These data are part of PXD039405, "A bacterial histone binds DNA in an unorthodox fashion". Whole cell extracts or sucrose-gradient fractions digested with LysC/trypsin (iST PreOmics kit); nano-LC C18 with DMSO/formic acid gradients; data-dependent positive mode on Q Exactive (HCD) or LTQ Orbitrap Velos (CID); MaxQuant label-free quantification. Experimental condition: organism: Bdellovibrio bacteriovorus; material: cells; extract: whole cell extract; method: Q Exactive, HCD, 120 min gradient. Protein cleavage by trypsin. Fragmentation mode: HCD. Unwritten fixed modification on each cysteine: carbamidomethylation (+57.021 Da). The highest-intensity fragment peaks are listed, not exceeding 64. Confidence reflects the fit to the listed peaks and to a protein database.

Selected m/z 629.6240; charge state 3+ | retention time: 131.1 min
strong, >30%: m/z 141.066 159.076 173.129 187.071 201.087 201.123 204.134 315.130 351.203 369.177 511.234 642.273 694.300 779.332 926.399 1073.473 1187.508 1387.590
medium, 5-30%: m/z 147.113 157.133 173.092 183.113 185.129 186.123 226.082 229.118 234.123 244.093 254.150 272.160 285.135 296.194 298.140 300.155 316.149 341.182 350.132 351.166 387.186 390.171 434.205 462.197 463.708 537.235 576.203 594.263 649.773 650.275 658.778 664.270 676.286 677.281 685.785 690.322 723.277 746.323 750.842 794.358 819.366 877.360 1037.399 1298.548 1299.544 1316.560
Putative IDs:
1. ADLSIAENFFHMCFGK, confident
Formula: C85H123N21O24S2
Monoisotopic mass: 1885.8491 Da
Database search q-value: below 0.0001
Neutral mass: 1885.850 Da
Order not fixed by the main ion series: A1-D2
Peak assignments: y1+ = 147.113, y2+ = 204.134, y3+ = 351.203, y4+ = 511.234, y5+ = 642.273, y6+ = 779.332, y6++ = 390.171, y7+ = 926.399, y7++ = 463.708, y8+ = 1073.473, y8++ = 537.235, y9+ = 1187.508, y9++ = 594.263, y10+ = 1316.560, y10++ = 658.778, y11+ = 1387.590, y11++ = 694.300, y12++ = 750.842, y13++ = 794.358, b2+ = 187.071, b3+ = 300.155, b4+ = 387.186, y2-H2O+ = 186.123, y10-H2O+ = 1298.548, y10-H2O++ = 649.773, y10-NH3++ = 650.275, y11-NH3++ = 685.785, b4-H2O+ = 369.177, a2+ = 159.076, a3+ = 272.160, internal IA-CO = 157.133, internal AE-CO = 173.092, internal LS-CO = 173.129, internal LS-H2O = 183.113, internal IA = 185.129, internal AE = 201.087, internal LS = 201.123, internal EN-H2O = 226.082, internal DL = 229.118, internal EN = 244.093, internal FH = 285.135, internal DLS-H2O = 298.140, internal AEN = 315.130, internal DLS = 316.149, internal AENF = 462.197, internal FHMC = 576.203, y10-H2O+ isotope = 1299.544